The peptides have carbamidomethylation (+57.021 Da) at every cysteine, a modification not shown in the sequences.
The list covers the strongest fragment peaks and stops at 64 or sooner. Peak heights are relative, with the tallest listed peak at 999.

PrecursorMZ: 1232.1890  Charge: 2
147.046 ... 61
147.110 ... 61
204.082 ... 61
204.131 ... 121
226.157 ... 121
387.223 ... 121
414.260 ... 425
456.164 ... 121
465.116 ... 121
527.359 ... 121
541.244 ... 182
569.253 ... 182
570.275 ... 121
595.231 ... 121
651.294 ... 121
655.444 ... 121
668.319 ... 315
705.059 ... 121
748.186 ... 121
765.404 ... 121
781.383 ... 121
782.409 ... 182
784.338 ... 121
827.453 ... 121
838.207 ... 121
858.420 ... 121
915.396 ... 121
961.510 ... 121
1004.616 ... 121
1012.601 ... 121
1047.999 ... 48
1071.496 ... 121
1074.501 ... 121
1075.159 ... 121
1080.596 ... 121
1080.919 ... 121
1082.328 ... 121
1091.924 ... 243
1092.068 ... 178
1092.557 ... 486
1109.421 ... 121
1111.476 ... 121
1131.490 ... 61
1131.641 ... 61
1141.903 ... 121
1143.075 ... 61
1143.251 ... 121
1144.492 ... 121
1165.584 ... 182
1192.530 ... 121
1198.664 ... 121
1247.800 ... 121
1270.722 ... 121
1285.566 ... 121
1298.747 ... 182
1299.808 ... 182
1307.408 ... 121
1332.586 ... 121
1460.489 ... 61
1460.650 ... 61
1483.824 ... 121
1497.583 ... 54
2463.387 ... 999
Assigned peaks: y1 = 147.110; y2 = 204.131; y4 = 414.260; y5 = 527.359; y6 = 655.444; y11 = 1298.747; y18(2+) = 1004.616; b4 = 456.164; b5 = 569.253; b6 = 668.319; b6-NH3 = 651.294
Assignment: [-17.0265]-QESQIVLAGKQPNVWFKIPLGK
ID confidence: 0.90
Next best: none
Modifications: cyclisation to pyroglutamate on the N-terminus
Molecular formula: C116H183N29O30
Error: -2.1 ppm
Explained intensity: 20%
Precursor neutral mass: 2462.363 Da

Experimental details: Biological source: Cucumis melo var. momordica. The study characterises the proteome of extracellular vesicles isolated from melon phloem sap and asks how it changes in response to aphid infestation. Vesicle samples from aphid-infested and non-infested plants were analysed; each run holds two pooled samples, with two runs per condition. Experimental condition: material: phloem sap extracellular vesicles. Proteins were digested with trypsin. These spectra were measured on TripleTOF 5600.